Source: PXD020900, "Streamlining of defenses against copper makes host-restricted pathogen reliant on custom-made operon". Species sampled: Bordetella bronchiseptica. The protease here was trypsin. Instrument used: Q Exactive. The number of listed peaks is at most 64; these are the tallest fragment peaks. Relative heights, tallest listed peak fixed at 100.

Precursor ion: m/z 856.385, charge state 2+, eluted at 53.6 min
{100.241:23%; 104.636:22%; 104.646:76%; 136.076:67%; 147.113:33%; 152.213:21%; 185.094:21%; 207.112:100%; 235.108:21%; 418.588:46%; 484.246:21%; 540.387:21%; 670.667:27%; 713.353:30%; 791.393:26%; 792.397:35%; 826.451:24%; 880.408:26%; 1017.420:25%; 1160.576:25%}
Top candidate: AYSTDSNM(ox)LGATHEAK
Certainty: fairly high, 90%
PTMs: oxidation on M8 | Theoretical neutral mass: 1710.7519 Da | Matched intensity: 43% | Backbone bonds with an ion: 5 of 15 | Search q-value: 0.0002 | Taxon: Bordetella bronchiseptica | Observed mass: 1710.755 Da | Order taken from the database: A1-Y2, S3-M8, G10-T12, H13-A15
Marked peaks:
mz,ion
136.076,imm Y
147.113,y1
207.112,a2
235.108,b2
484.246,y4
713.353,y7
826.451,y8